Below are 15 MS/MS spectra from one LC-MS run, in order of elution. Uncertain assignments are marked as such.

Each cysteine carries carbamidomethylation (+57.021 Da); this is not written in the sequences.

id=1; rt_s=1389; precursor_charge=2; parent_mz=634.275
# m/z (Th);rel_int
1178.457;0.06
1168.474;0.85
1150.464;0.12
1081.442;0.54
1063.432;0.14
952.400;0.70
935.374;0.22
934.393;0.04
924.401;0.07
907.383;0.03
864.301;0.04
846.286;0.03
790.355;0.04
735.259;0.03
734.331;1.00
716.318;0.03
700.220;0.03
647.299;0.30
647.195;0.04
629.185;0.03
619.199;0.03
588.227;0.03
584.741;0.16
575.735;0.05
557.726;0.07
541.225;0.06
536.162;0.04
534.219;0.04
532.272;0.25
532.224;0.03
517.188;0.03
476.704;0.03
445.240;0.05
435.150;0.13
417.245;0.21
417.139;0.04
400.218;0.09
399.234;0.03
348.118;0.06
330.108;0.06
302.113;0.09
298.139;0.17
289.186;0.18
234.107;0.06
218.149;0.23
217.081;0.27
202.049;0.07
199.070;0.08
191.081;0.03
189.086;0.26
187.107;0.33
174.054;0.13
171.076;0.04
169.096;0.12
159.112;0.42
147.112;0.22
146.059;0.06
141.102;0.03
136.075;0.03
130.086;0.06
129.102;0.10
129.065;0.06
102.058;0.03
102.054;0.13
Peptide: VSEW[Dioxidation]SDDQAAK
Confidence: 90%
Neutral mass: 1266.535 Da
Annotation:
* 102.05 = immonium E
* 129.10 = y(1)-H2O
* 130.09 = y(1)-NH3
* 147.11 = y(1)
* 159.11 = a(2)
* 169.10 = b(2)-H2O
* 187.11 = b(2)
* 189.09 = int(SE-CO)
* 199.07 = int(SE-H2O)
* 217.08 = int(SE)
* 218.15 = y(2)
* 289.19 = y(3)
* 298.14 = b(3)-H2O
* 330.11 = int(EW[Dioxidation]-H2O)
* 348.12 = int(EW[Dioxidation])
* 399.23 = y(4)-H2O
* 400.22 = y(4)-NH3
* 417.14 = int(SEW[Dioxidation]-H2O)
* 417.25 = y(4)
* 435.15 = int(SEW[Dioxidation])
* 476.70 = y(8)++
* 532.22 = y(9)-H2O++
* 532.27 = y(5)
* 534.22 = b(4)
* 536.16 = int(W[Dioxidation]SDD)
* 541.23 = y(9)++
* 575.74 = y(10)-H2O++
* 584.74 = y(10)++
* 647.30 = y(6)
* 716.32 = y(7)-H2O
* 734.33 = y(7)
* 934.39 = y(8)-H2O
* 935.37 = y(8)-NH3
* 952.40 = y(8)
* 1063.43 = y(9)-H2O
* 1081.44 = y(9)
* 1150.46 = y(10)-H2O
* 1168.47 = y(10)

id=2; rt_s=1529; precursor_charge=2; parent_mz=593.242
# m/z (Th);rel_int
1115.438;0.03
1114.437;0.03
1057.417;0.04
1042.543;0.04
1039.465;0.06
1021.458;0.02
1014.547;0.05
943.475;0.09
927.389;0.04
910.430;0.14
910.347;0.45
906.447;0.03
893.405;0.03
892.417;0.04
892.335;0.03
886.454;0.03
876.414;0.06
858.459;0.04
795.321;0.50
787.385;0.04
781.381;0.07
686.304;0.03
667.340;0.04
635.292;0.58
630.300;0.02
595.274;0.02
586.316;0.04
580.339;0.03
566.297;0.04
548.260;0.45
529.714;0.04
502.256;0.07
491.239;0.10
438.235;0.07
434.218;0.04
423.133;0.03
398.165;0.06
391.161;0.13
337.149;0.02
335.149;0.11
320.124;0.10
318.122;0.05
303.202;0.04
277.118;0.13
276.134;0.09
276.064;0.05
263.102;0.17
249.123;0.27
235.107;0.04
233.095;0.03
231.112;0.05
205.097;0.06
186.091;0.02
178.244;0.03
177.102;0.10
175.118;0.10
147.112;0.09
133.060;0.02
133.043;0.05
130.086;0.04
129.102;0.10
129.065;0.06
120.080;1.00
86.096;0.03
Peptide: AGFN[Deamidated]CSGGVCR
Confidence: 99%
Neutral mass: 1184.469 Da
Annotation:
* 120.08 = immonium F
* 129.07 = b(2)
* 133.04 = immonium C(cam)
* 175.12 = y(1)
* 177.10 = int(GF-CO)
* 205.10 = int(GF)
* 235.11 = int(FN[Deamidated]-CO)
* 263.10 = int(FN[Deamidated])
* 276.06 = int(N[Deamidated]C)
* 276.13 = b(3)
* 318.12 = y(2)-NH3
* 320.12 = int(GFN[Deamidated])
* 335.15 = y(2)
* 391.16 = b(4)
* 398.17 = y(7)++
* 423.13 = int(FN[Deamidated]C)
* 434.22 = y(3)
* 491.24 = y(4)
* 548.26 = y(5)
* 635.29 = y(6)
* 795.32 = y(7)
* 892.34 = y(8)-H2O
* 910.35 = y(8)
* 1057.42 = y(9)
* 1114.44 = y(10)
* 1115.44 = y(10) isotope

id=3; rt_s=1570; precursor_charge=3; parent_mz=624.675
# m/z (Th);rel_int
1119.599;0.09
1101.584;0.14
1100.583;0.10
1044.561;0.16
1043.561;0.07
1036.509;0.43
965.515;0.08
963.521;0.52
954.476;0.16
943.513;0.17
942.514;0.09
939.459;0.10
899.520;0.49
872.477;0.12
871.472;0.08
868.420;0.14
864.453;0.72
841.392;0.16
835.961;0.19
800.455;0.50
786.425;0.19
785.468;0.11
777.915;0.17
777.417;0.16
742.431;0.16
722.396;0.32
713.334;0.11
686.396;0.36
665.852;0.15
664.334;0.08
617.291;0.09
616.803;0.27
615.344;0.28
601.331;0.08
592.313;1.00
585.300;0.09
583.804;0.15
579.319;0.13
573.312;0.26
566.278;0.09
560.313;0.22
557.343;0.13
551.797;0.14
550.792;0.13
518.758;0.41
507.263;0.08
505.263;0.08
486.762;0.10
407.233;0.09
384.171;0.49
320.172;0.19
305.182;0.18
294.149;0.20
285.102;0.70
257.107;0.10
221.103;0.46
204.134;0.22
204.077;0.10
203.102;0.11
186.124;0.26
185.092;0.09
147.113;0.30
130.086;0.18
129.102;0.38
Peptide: RVTSIKDGDNVIGNQVR via the M+1 peak
Confidence: 90%
Neutral mass: 1871.003 Da (M+1 peak)
Annotation:
* 486.76 = b(9)++
* 557.34 = b(5)
* 573.31 = y(5)
* 686.40 = y(6)
* 785.47 = y(7)

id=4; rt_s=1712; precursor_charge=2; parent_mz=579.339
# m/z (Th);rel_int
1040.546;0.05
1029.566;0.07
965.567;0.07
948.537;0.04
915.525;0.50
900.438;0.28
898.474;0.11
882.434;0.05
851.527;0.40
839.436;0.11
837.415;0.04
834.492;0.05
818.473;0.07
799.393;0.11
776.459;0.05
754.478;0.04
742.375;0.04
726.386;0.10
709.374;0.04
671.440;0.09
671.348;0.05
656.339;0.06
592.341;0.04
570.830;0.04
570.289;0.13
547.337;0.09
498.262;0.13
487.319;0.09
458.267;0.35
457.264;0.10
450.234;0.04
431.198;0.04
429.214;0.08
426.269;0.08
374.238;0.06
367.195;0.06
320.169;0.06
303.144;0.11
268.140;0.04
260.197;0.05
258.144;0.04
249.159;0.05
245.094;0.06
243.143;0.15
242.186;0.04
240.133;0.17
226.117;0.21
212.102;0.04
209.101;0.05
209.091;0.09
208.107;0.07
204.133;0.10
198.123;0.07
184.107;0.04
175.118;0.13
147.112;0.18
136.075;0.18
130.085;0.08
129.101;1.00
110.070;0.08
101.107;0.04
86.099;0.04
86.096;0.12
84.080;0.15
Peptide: KNPM[Oxidation]AILNLK
Confidence: 99%
Neutral mass: 1156.663 Da
Annotation:
* 84.08 = immonium K-NH3
* 86.10 = immonium L/I
* 101.11 = a(1)
* 129.10 = y(1)-H2O
* 130.09 = y(1)-NH3
* 147.11 = y(1)
* 226.12 = b(2)-NH3
* 242.19 = y(2)-H2O
* 243.14 = b(2)
* 260.20 = y(2)
* 374.24 = y(3)
* 426.27 = y(8)-CH4SO++
* 429.21 = int(PM[Oxidation]AI)
* 458.27 = y(8)++
* 487.32 = y(4)
* 547.34 = prec-CH4SO++
* 656.34 = int(PM[Oxidation]AILN)
* 671.35 = b(6)
* 671.44 = y(6)
* 754.48 = y(7)-CH4SO
* 818.47 = y(7)
* 851.53 = y(8)-CH4SO
* 898.47 = b(8)
* 915.53 = y(8)
* 965.57 = y(9)-CH4SO
* 1029.57 = y(9)

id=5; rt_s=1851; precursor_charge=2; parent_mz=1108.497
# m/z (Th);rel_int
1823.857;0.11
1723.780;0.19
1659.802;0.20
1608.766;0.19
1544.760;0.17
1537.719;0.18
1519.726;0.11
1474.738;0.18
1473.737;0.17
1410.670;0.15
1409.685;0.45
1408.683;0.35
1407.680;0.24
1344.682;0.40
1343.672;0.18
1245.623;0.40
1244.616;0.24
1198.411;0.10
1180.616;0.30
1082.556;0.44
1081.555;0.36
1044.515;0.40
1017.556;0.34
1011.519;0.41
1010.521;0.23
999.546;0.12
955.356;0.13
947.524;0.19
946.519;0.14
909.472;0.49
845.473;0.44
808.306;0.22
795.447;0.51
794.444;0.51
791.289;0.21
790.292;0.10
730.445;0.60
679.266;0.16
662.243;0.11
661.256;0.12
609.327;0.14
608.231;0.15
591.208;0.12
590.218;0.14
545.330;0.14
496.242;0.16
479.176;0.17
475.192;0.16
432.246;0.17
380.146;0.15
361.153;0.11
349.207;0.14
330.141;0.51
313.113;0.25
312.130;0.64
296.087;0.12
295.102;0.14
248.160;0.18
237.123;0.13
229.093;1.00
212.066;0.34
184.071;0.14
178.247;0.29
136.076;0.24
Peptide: NNTYDAEYYATN[Deamidated]GKLM[Oxidation]TTK via the M+1 peak
Confidence: 90%
Neutral mass: 2214.979 Da (M+1 peak)
Annotation:
* 136.08 = immonium Y
* 212.07 = b(2)-NH3
* 229.09 = b(2)
* 248.16 = y(2)
* 312.13 = b(3)-H2O
* 313.11 = b(3)-NH3
* 330.14 = b(3)
* 349.21 = y(3)
* 380.15 = int(TYD)
* 432.25 = y(4)-CH4SO
* 475.19 = b(4)-H2O
* 479.18 = int(YDAE)
* 496.24 = y(4)
* 545.33 = y(5)-CH4SO
* 590.22 = b(5)-H2O
* 591.21 = b(5)-NH3
* 608.23 = b(5)
* 609.33 = y(5)
* 661.26 = b(6)-H2O
* 662.24 = b(6)-NH3
* 679.27 = b(6)
* 730.45 = y(7)-CH4SO
* 790.29 = b(7)-H2O
* 791.29 = b(7)-NH3
* 794.44 = y(7)
* 795.45 = y(7) isotope
* 808.31 = b(7)
* 845.47 = y(8)-CH4SO
* 909.47 = y(8)
* 946.52 = y(9)-CH4SO
* 947.52 = y(9)-CH4SO isotope
* 1010.52 = y(9)
* 1011.52 = y(9) isotope
* 1017.56 = y(10)-CH4SO
* 1081.56 = y(10)
* 1082.56 = y(10) isotope
* 1180.62 = y(11)-CH4SO
* 1244.62 = y(11)
* 1245.62 = y(11) isotope
* 1407.68 = y(12)
* 1408.68 = y(12) isotope
* 1409.69 = y(12) 2nd isotope

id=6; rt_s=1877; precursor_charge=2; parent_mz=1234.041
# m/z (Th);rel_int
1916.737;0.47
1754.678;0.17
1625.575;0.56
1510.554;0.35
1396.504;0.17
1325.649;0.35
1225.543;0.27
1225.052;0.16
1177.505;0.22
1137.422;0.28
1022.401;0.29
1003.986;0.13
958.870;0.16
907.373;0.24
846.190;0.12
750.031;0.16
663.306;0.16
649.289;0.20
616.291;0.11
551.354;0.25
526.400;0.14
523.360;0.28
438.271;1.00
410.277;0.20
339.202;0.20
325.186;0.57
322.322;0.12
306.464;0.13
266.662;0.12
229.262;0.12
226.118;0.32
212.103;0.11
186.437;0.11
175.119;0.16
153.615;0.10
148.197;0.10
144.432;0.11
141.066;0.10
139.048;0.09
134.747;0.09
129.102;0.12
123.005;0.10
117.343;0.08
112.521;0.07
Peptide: LPQVIYKDNSGDDDE[Methyl]DSGNSER
Confidence: 40%
Other candidates: LPQVIYKDNSGDDDEDSGNSE[Methyl]R (prob. 35%); LPQVIYKDNSGDDDED[Methyl]SGNSER (prob. 10%); something unlisted (prob. 15%)
The site of the modification is ambiguous.
Neutral mass: 2466.067 Da
Annotation, taking the likeliest candidate:
* 175.12 = y(1)
* 226.12 = int(PQ)
* 325.19 = int(PQV)
* 339.20 = b(3)
* 410.28 = a(4)
* 438.27 = b(4)
* 523.36 = a(5)
* 551.35 = b(5)
* 649.29 = y(6)
* 907.37 = y(8)
* 958.87 = y(17)++
* 1022.40 = y(9)
* 1137.42 = y(10)
* 1177.51 = y(21)++
* 1396.50 = y(13)
* 1510.55 = y(14)
* 1625.58 = y(15)
* 1916.74 = y(17)

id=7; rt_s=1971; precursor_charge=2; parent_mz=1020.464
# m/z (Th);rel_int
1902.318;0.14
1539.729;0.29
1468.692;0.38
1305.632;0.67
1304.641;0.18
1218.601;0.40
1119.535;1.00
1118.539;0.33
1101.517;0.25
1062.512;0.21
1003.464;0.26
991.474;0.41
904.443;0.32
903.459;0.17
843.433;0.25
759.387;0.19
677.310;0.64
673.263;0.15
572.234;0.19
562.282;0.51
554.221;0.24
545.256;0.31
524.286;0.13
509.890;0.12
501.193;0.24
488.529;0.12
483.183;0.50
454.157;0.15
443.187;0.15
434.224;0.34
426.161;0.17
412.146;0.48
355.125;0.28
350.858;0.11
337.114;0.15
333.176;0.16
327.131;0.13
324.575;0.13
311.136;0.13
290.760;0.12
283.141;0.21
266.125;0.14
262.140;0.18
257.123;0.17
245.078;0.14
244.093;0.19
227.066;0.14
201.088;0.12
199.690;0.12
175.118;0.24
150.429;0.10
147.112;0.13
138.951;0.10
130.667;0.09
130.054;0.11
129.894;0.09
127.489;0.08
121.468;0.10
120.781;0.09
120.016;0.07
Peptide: EDQGAAYSVGASGGLN[Deamidated]QTADK
Confidence: 98%
Neutral mass: 2038.913 Da
Annotation:
* 147.11 = y(1)
* 227.07 = b(2)-H2O
* 244.09 = int(DQ)
* 245.08 = b(2)
* 257.12 = int(QGA)
* 262.14 = y(2)
* 333.18 = y(3)
* 355.13 = b(3)-H2O
* 412.15 = b(4)-H2O
* 434.22 = y(4)
* 483.18 = b(5)-H2O
* 501.19 = b(5)
* 545.26 = y(5)-NH3
* 554.22 = b(6)-H2O
* 562.28 = y(5)
* 572.23 = b(6)
* 677.31 = y(6)
* 904.44 = y(9)
* 991.47 = y(10)
* 1062.51 = y(11)
* 1101.52 = y(12)-H2O
* 1119.54 = y(12)
* 1218.60 = y(13)
* 1305.63 = y(14)
* 1468.69 = y(15)
* 1539.73 = y(16)

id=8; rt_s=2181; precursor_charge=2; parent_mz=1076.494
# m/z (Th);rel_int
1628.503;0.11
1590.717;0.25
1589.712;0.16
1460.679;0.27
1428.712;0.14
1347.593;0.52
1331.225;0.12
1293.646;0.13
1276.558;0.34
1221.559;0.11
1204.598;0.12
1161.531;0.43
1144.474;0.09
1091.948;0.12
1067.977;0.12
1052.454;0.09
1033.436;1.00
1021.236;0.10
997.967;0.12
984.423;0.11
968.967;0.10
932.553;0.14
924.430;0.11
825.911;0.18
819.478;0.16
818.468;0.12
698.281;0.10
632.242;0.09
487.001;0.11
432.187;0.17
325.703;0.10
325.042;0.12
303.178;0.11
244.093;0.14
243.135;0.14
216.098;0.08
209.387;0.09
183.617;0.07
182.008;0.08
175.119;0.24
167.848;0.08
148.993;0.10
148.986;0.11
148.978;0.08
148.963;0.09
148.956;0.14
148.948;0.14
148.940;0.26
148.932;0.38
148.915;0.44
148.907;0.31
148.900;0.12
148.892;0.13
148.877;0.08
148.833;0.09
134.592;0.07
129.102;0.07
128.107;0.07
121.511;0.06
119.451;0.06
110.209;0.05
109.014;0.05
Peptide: SAGSFLELADKPNSE[Methyl]ECQR
Confidence: 45%
Other candidates: SAGSFLELADKPNSEE[Methyl]CQR (prob. 45%); something unlisted (prob. 10%)
The site of the modification is ambiguous.
Neutral mass: 2150.973 Da
Annotation, taking the likeliest candidate:
* 175.12 = y(1)
* 216.10 = b(3)
* 303.18 = y(2)
* 432.19 = b(5)-H2O
* 1033.44 = y(8)
* 1161.53 = y(9)
* 1276.56 = y(10)
* 1347.59 = y(11)
* 1460.68 = y(12)
* 1589.71 = y(13)
* 1590.72 = y(13) isotope

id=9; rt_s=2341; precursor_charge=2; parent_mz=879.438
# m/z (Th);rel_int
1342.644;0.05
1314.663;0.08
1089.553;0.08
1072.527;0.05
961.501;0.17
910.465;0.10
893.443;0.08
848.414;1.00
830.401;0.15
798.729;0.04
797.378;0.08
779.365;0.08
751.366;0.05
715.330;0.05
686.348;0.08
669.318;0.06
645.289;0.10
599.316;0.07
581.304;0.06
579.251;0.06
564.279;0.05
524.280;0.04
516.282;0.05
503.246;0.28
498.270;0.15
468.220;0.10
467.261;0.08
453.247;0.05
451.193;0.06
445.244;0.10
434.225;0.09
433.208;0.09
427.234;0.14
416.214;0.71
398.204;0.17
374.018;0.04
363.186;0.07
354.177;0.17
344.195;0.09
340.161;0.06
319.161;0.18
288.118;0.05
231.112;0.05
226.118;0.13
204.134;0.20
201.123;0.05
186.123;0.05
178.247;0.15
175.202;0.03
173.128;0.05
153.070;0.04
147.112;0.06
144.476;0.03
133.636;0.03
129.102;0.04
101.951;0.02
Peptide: LSEGGPQQIPTFSPN[Deamidated]GK
Confidence: 99%
Neutral mass: 1756.861 Da
Annotation:
* 129.10 = y(1)-H2O
* 147.11 = y(1)
* 173.13 = a(2)
* 186.12 = y(2)-H2O
* 201.12 = b(2)
* 204.13 = y(2)
* 226.12 = int(PQ)
* 319.16 = y(3)
* 340.16 = int(GGPQ)
* 354.18 = int(PQQ)
* 398.20 = y(4)-H2O
* 416.21 = y(4)
* 433.21 = int(PTFS)
* 467.26 = int(PQQI)
* 503.25 = y(5)
* 645.29 = int(PTFSPN[Deamidated])
* 669.32 = b(7)
* 686.35 = y(13)++
* 751.37 = y(7)
* 779.37 = b(8)-H2O
* 797.38 = b(8)
* 830.40 = y(8)-H2O
* 848.41 = y(8)
* 893.44 = b(9)-NH3
* 910.47 = b(9)
* 961.50 = y(9)
* 1072.53 = y(10)-NH3
* 1089.55 = y(10)
* 1314.66 = y(12)

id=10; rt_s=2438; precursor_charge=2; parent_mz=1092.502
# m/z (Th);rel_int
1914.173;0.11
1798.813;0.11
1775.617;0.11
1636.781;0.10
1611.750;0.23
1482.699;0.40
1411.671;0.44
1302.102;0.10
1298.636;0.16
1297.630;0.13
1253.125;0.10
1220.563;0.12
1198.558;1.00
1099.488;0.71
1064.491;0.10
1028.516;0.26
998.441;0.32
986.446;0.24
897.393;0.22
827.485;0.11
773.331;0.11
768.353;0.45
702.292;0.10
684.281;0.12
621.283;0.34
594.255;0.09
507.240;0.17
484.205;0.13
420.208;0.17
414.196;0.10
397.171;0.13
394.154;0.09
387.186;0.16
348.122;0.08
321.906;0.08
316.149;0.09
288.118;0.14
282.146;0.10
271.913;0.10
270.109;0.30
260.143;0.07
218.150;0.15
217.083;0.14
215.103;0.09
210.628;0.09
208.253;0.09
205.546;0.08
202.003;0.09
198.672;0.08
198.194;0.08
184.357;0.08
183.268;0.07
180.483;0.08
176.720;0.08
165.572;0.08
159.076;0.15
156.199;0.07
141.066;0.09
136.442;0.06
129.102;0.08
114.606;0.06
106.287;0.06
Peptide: ASEVN[Deamidated]AEANVVTTEFNSSDAK
Confidence: 95%
Neutral mass: 2182.989 Da
Annotation:
* 129.10 = y(1)-H2O
* 141.07 = b(2)-H2O
* 159.08 = b(2)
* 215.10 = int(VN[Deamidated])
* 217.08 = int(SE)
* 218.15 = y(2)
* 270.11 = b(3)-H2O
* 288.12 = b(3)
* 316.15 = y(3)-NH3
* 387.19 = b(4)
* 414.20 = int(EANV)
* 420.21 = y(4)
* 484.21 = b(5)-H2O
* 507.24 = y(5)
* 621.28 = y(6)
* 684.28 = b(7)-H2O
* 702.29 = b(7)
* 768.35 = y(7)
* 773.33 = b(8)
* 897.39 = y(8)
* 986.45 = b(10)
* 998.44 = y(9)
* 1099.49 = y(10)
* 1198.56 = y(11)
* 1297.63 = y(12)
* 1298.64 = y(12) isotope
* 1411.67 = y(13)
* 1482.70 = y(14)
* 1611.75 = y(15)

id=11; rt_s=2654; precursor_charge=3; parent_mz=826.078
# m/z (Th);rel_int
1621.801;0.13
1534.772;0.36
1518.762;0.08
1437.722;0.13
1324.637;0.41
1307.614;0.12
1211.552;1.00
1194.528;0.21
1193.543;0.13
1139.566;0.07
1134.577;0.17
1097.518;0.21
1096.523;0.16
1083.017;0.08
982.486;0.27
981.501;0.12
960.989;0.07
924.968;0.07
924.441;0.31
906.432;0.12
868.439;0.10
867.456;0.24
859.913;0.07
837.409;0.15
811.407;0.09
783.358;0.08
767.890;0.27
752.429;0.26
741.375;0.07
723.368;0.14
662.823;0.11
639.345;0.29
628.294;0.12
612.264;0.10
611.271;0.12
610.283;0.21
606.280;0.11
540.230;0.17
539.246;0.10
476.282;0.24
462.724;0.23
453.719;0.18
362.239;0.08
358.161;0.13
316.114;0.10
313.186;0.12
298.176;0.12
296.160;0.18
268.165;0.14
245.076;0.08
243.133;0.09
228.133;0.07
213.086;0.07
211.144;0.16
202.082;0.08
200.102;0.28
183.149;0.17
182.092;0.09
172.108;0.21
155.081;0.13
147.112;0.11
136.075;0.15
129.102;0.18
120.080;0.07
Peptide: QAIEDALNSPLLNDN[Deamidated]DIYNSKK
Confidence: 75%
Other candidates: QAIEDALNSPLLN[Deamidated]DNDIYNSKK (prob. 25%)
The site of the modification is ambiguous.
Neutral mass: 2475.212 Da
Annotation, taking the likeliest candidate:
* 129.10 = y(1)-H2O
* 136.08 = immonium Y
* 147.11 = y(1)
* 172.11 = a(2)
* 182.09 = b(2)-H2O
* 183.15 = int(PL-CO)
* 200.10 = b(2)
* 202.08 = int(NS)
* 211.14 = int(PL)
* 228.13 = int(LN)
* 243.13 = int(IE)
* 245.08 = int(ED)
* 296.16 = b(3)-NH3
* 298.18 = int(SPL)
* 313.19 = b(3)
* 316.11 = int(EDA)
* 358.16 = int(IED)
* 362.24 = y(3)
* 476.28 = y(4)
* 539.25 = b(5)-H2O
* 540.23 = b(5)-NH3
* 606.28 = y(10)++
* 610.28 = b(6)-H2O
* 611.27 = b(6)-NH3
* 628.29 = b(6)
* 639.35 = y(5)
* 662.82 = y(11)++
* 723.37 = b(7)-H2O
* 741.38 = b(7)
* 752.43 = y(6)
* 767.89 = y(13)++
* 811.41 = y(14)++
* 837.41 = b(8)-H2O
* 859.91 = y(15)-NH3++
* 867.46 = y(7)
* 924.44 = b(9)-H2O
* 924.97 = y(16)++
* 982.49 = y(8)
* 1097.52 = y(9)
* 1134.58 = b(11)-H2O
* 1193.54 = y(10)-H2O
* 1194.53 = y(10)-NH3
* 1211.55 = y(10)
* 1307.61 = y(11)-NH3
* 1324.64 = y(11)
* 1437.72 = y(12)
* 1534.77 = y(13)
* 1621.80 = y(14)

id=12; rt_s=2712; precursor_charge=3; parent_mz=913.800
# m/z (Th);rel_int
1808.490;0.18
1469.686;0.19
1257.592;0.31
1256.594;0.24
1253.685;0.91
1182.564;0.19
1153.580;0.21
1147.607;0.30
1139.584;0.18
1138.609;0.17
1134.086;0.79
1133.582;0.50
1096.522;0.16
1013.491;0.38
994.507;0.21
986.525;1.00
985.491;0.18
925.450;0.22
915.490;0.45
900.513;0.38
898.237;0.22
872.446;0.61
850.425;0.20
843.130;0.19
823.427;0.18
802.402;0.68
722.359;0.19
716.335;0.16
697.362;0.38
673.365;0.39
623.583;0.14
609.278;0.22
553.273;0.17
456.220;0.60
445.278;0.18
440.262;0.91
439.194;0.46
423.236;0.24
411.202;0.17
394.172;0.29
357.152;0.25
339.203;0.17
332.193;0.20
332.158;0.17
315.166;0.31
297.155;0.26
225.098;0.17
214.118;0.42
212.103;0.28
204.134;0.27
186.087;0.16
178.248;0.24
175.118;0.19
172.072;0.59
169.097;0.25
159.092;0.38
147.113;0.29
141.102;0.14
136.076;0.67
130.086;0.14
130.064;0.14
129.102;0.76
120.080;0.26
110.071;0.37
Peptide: GNVNAWLTSHLQ[Deamidated]YPAVAIENNIQGK via the M+1 peak
Confidence: 80%
Other candidates: GNVNAWLTSHLQYPAVAIENNIQGK via the M+2 peak (prob. 5%); something unlisted (prob. 15%)
Deamidation and a 13C precursor both add about 1 Da.
Neutral mass: 2738.378 Da (M+1 peak)
Annotation, taking the likeliest candidate:
* 110.07 = immonium H
* 129.10 = y(1)-H2O
* 130.09 = y(1)-NH3
* 136.08 = immonium Y
* 141.10 = int(PA-CO)
* 147.11 = y(1)
* 159.09 = immonium W
* 169.10 = int(PA)
* 172.07 = b(2)
* 186.09 = int(NA)
* 204.13 = y(2)
* 214.12 = int(NV)
* 225.10 = int(SH)
* 315.17 = y(3)-NH3
* 332.16 = int(YPA)
* 332.19 = y(3)
* 339.20 = int(PAVA)
* 439.19 = b(5)-NH3
* 445.28 = y(4)
* 456.22 = b(5)
* 673.37 = y(6)
* 802.40 = y(7)
* 823.43 = y(22)+++
* 915.49 = y(8)
* 925.45 = b(9)-H2O
* 986.53 = y(9)
* 1133.58 = y(20)-NH3++
* 1134.09 = y(20)-NH3++ isotope
* 1253.69 = y(12)

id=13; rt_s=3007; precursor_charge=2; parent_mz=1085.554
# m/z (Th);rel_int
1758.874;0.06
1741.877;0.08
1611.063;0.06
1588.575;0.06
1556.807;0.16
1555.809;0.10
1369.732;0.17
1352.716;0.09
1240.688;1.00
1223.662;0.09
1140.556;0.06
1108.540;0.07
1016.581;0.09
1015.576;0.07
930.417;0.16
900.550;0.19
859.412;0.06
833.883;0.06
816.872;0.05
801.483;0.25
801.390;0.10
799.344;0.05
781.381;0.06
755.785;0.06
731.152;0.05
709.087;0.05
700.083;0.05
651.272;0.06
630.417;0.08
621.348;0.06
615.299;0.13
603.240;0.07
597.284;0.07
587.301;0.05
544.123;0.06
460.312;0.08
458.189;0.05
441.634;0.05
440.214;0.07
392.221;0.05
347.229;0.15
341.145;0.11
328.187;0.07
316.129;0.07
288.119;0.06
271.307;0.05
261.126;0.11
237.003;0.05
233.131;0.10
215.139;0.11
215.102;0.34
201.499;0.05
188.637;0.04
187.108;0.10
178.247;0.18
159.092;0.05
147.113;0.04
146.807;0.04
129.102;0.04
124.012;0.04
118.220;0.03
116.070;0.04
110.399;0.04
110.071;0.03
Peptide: AE[Methyl]LTGEWEPQDVGNGLLTVK
Confidence: 90%
Neutral mass: 2169.093 Da
Annotation:
* 129.10 = y(1)-H2O
* 147.11 = y(1)
* 159.09 = immonium W
* 187.11 = a(2)
* 215.10 = b(2)
* 215.14 = int(LT)
* 288.12 = int(TGE)
* 316.13 = int(EW)
* 328.19 = b(3)
* 341.15 = int(PQD)
* 347.23 = y(3)
* 440.21 = int(PQDV)
* 460.31 = y(4)
* 587.30 = a(6)
* 597.28 = b(6)-H2O
* 615.30 = b(6)
* 630.42 = y(6)
* 801.48 = y(8)
* 900.55 = y(9)
* 930.42 = b(8)
* 1015.58 = y(10)
* 1016.58 = y(10) isotope
* 1223.66 = y(12)-NH3
* 1240.69 = y(12)
* 1352.72 = y(13)-NH3
* 1369.73 = y(13)
* 1555.81 = y(14)
* 1556.81 = y(14) isotope
* 1741.88 = y(16)

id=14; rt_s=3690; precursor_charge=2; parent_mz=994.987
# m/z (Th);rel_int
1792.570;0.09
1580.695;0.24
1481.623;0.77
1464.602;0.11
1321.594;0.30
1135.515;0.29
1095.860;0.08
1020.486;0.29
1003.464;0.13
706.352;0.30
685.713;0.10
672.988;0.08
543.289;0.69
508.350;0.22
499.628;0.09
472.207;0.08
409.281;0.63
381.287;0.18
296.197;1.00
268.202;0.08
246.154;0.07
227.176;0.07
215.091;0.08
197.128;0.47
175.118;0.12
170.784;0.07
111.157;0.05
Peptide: [Delta:H(2)C(2)]-LGVLVCWDQWYPEAAR
Confidence: 90%
Neutral mass: 1987.959 Da
Annotation:
* 175.12 = y(1)
* 197.13 = b(2)
* 246.15 = y(2)
* 268.20 = a(3)
* 296.20 = b(3)
* 381.29 = a(4)
* 409.28 = b(4)
* 508.35 = b(5)
* 543.29 = y(5)
* 706.35 = y(6)
* 1003.46 = y(8)-NH3
* 1020.49 = y(8)
* 1135.52 = y(9)
* 1321.59 = y(10)
* 1464.60 = y(11)-NH3
* 1481.62 = y(11)
* 1580.70 = y(12)

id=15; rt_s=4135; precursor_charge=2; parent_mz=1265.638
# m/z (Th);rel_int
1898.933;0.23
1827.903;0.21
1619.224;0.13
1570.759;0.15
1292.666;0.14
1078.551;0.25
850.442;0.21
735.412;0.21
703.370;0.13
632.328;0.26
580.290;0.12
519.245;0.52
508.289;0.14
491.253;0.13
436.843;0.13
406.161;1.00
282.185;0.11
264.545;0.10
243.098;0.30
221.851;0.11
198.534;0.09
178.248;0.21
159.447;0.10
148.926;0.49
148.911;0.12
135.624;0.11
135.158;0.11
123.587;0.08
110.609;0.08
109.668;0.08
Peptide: [Delta:H(2)C(2)]-TDYLIASGLDYTILDDNIGYLR
Confidence: 90%
Neutral mass: 2529.261 Da
Annotation:
* 243.10 = b(2)
* 406.16 = b(3)
* 491.25 = y(4)-NH3
* 508.29 = y(4)
* 519.25 = b(4)
* 632.33 = b(5)
* 703.37 = b(6)
* 735.41 = y(6)
* 850.44 = y(7)
* 1078.55 = y(9)
* 1292.67 = y(11)
* 1570.76 = y(13)
* 1827.90 = y(16)
* 1898.93 = y(17)

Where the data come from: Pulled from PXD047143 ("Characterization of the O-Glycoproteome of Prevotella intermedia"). The sample originates from Prevotella intermedia ATCC 25611 = DSM 20706. Sample conditions: strain: ATCC 25611. Digestion was done with trypsin. The experiment used Orbitrap Fusion Lumos as its mass spectrometer.